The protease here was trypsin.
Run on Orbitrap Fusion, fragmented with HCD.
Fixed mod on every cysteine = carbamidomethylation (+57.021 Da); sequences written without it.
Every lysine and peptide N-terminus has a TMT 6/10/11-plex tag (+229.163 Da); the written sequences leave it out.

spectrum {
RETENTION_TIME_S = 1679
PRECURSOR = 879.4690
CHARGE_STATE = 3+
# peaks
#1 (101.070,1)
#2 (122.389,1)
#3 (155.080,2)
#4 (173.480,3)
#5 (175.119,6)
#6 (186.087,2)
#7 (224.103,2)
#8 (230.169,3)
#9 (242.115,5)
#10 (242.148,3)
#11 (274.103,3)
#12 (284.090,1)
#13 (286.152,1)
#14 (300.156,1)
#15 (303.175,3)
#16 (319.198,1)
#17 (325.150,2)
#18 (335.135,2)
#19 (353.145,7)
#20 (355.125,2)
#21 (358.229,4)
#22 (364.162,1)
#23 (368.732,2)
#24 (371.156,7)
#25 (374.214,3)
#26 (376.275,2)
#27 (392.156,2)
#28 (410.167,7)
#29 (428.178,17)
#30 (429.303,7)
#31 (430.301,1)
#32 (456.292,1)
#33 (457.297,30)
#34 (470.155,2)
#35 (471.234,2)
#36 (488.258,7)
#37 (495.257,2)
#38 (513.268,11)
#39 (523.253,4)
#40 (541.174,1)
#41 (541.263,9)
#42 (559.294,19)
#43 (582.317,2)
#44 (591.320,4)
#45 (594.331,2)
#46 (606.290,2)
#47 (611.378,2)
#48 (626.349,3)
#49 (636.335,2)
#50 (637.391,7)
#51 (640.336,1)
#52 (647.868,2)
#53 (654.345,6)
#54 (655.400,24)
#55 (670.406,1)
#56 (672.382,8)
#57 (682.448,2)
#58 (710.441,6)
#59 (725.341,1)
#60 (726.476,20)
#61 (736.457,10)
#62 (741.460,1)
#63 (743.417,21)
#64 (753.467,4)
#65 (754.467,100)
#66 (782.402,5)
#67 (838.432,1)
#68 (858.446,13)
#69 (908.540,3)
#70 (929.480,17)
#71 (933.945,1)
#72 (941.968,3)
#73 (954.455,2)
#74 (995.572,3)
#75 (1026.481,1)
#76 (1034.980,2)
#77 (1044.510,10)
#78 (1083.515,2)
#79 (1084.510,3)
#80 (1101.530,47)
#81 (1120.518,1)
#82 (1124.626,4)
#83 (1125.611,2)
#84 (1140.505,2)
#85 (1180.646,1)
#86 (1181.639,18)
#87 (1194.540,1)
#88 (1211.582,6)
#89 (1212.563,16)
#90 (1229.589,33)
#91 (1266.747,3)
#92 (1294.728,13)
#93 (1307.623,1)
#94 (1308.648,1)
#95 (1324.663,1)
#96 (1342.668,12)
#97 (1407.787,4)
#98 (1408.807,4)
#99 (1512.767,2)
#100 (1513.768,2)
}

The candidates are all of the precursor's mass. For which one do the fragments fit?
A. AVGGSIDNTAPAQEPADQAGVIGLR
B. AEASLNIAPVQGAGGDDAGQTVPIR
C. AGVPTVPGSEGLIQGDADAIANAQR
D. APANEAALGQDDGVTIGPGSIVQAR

AGVPTVPGSEGLIQGDADAIANAQR, option C.

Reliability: 0.99
Interpreted peaks: 754.47 [b6] | 1101.53 [y11] | 1229.59 [y12] | 457.30 [b3] | 655.40 [b5] | 743.42 [y7] | 726.48 [a6] | 559.29 [y5] | 1181.64 [b11] | 428.18 [internal-PGSEG] | 929.48 [y9] | 1212.56 [y12-NH3] | 1294.73 [b12] | 858.45 [y8] | 1342.67 [y13] | 736.46 [b6-H2O] | 1044.51 [y10] | 541.26 [internal-PGSEGL] | 672.38 [y6] | 637.39 [b5-H2O] | 429.30 [a3] | 371.16 [internal-PGSE] | 488.26 [y4] | 1211.58 [y12-H2O] | 175.12 [y1] | 242.12 [internal-PGS] | 1124.63 [b10] | 358.23 [b2] | 374.21 [y3] | 995.57 [b9] | 303.18 [y2] | 1084.51 [y11-NH3] | 941.97 [y19 2+] | 908.54 [b8] | 274.10 [internal-GSE] | 230.17 [whole tag] | 242.15 [internal-IQ] | 1513.77 [y15 isotope] | 1083.52 [y11-H2O] | 606.29 [y12-H2O 2+] | 155.08 [internal-PG] | 224.10 [internal-PGS-H2O] | 1512.77 [y15] | 186.09 [internal-QG] | 471.23 [y4-NH3] | 286.15 [y2-NH3] | 1324.66 [y13-H2O] | 101.07 [Q immonium] | 300.16 [internal-EGL]